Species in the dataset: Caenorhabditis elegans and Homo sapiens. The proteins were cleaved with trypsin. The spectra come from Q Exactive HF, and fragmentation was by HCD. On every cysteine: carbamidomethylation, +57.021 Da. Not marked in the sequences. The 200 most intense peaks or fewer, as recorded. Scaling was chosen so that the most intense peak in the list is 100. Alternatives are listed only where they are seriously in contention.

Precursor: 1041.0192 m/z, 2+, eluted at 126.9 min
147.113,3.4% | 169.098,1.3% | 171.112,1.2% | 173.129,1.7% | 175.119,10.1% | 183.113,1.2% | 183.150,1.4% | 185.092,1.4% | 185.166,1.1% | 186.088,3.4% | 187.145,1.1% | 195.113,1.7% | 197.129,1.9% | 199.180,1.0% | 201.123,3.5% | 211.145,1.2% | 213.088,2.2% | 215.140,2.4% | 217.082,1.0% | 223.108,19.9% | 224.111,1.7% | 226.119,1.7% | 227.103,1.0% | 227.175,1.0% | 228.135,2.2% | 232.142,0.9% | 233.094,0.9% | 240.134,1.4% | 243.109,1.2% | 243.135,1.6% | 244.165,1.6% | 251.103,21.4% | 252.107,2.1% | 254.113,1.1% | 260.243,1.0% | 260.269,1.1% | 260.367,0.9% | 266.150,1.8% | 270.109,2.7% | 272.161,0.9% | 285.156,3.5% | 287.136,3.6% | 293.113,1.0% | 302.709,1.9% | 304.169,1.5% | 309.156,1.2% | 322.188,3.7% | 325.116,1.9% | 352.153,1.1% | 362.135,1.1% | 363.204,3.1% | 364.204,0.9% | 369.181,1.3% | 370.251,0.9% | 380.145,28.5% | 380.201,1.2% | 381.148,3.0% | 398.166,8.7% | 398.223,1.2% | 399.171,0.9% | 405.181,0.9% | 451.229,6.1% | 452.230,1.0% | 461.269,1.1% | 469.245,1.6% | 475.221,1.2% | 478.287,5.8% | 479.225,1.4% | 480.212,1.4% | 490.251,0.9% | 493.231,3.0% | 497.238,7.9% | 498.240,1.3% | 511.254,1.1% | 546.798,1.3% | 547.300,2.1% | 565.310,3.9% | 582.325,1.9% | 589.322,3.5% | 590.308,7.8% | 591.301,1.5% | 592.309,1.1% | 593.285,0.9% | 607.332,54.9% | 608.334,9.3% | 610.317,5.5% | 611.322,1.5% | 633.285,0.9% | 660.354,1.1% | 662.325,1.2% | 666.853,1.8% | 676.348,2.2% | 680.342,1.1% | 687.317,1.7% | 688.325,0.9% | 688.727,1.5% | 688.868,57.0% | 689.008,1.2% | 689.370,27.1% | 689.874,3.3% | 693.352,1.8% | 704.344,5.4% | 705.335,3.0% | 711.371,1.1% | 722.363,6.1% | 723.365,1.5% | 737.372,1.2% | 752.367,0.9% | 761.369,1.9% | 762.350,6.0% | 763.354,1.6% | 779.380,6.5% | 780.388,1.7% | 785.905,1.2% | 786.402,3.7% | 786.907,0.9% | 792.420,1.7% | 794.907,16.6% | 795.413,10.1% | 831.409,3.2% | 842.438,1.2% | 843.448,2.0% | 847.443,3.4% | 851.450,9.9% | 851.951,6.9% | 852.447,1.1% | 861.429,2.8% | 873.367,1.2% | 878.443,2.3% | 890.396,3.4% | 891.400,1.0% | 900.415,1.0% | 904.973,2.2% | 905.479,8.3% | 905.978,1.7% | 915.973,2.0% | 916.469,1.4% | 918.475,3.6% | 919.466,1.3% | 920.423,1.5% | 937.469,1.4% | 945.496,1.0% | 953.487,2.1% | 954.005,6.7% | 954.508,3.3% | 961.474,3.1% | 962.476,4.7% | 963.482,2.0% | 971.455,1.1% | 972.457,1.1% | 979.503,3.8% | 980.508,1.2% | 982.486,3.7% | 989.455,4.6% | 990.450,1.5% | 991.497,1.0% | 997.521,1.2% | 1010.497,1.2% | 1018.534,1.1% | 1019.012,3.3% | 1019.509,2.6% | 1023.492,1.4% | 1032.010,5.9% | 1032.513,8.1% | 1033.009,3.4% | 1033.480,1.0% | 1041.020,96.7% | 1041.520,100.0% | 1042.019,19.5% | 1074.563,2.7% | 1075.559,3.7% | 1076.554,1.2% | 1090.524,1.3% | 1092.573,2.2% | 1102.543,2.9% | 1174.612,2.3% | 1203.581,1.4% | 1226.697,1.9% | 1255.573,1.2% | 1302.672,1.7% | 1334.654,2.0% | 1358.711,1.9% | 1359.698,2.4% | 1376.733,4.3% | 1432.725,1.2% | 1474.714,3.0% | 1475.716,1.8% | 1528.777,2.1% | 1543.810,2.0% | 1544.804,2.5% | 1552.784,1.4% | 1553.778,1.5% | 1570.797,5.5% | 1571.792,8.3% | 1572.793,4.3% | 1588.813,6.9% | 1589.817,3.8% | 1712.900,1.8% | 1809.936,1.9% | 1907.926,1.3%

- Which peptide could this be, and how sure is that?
  1. SYELPDGQVITVGN(+0.98)ERFR [99%]

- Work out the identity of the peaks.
  173.129: internal TV-CO | 175.119: y1 | 183.113: internal TV-H2O | 183.150: internal LP-CO | 185.092: internal PD-CO | 186.088: internal GQ | 187.145: internal IT-CO | 197.129: internal IT-H2O | 201.123: internal TV | 211.145: internal LP | 213.088: internal PD | 215.140: internal IT | 223.108: a2 | 224.111: a2 isotope | 228.135: internal QV | 233.094: b2-H2O | 243.135: internal EL | 251.103: b2 | 252.107: b2 isotope | 270.109: internal PDG | 285.156: internal GQV | 293.113: internal YE | 322.188: y2 | 352.153: a3 | 362.135: b3-H2O | 380.145: b3 | 381.148: b3 isotope | 398.166: internal PDGQ | 399.171: internal PDGQ isotope | 461.269: y3-NH3 | 475.221: b4-H2O | 478.287: y3 | 493.231: b4 | 497.238: internal PDGQV | 498.240: internal PDGQV isotope | 546.798: y9^2 | 589.322: y4-H2O | 590.308: y4-NH3 | 607.332: y4 | 608.334: y4 isotope | 610.317: internal PDGQVI | 611.322: internal PDGQVI isotope | 660.354: y11^2 | 688.868: y12^2 | 689.370: y12^2 isotope | 689.874: y12^2 2nd isotope | 704.344: y5-H2O | 705.335: y5-NH3 | 722.363: y5 | 723.365: y5 isotope | 737.372: y13-H2O^2 | 761.369: y6-H2O | 762.350: y6-NH3 | 763.354: y6-NH3 isotope | 779.380: y6 | 780.388: y6 isotope | 785.905: y14-H2O^2 | 786.402: y14-NH3^2 | 786.907: y14-NH3^2 isotope | 794.907: y14^2 | 795.413: y14^2 isotope | 842.438: y15-H2O^2 | 851.450: y15^2 | 851.951: y15^2 isotope | 852.447: y15^2 2nd isotope | 861.429: y7-NH3 | 873.367: b8-NH3 | 878.443: y7 | 890.396: b8 | 891.400: b8 isotope | 915.973: y16^2 | 916.469: y16^2 isotope | 961.474: y8-H2O | 962.476: y8-NH3 | 963.482: y8-NH3 isotope | 971.455: b9-H2O | 972.457: b9-H2O isotope | 979.503: y8 | 980.508: y8 isotope | 989.455: b9 | 990.450: b9 isotope | 1032.010: precursor-H2O^2 | 1032.513: precursor-H2O^2 isotope | 1033.009: precursor-H2O^2 2nd isotope | 1041.020: precursor^2 | 1041.520: precursor^2 isotope | 1042.019: precursor^2 2nd isotope | 1074.563: y9-H2O | 1075.559: y9-NH3 | 1076.554: y9-NH3 isotope | 1092.573: y9 | 1102.543: b10 | 1174.612: y10-NH3 | 1203.581: b11 | 1302.672: b12 | 1358.711: y12-H2O | 1359.698: b13 | 1376.733: y12 | 1474.714: b14 | 1475.716: b14 isotope | 1570.797: y14-H2O | 1571.792: y14-NH3 | 1572.793: y14-NH3 isotope | 1588.813: y14 | 1589.817: y14 isotope

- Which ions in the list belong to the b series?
  b2, b3, b4, b8, b9, b10, b11, b12, b13 and b14.

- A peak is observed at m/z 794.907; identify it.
  The signal at m/z 794.907 is annotated y14^2: the last 14 residues (PDGQVITVGNERFR), charge 2+.

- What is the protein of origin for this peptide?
  Actin-1 (act-1, P0DM41, Caenorhabditis elegans), residues 240 to 257; it is shared, with other genes numbering 2.

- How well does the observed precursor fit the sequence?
  Referenced to the computed m/z of 1041.0185, the error is +0.6 ppm.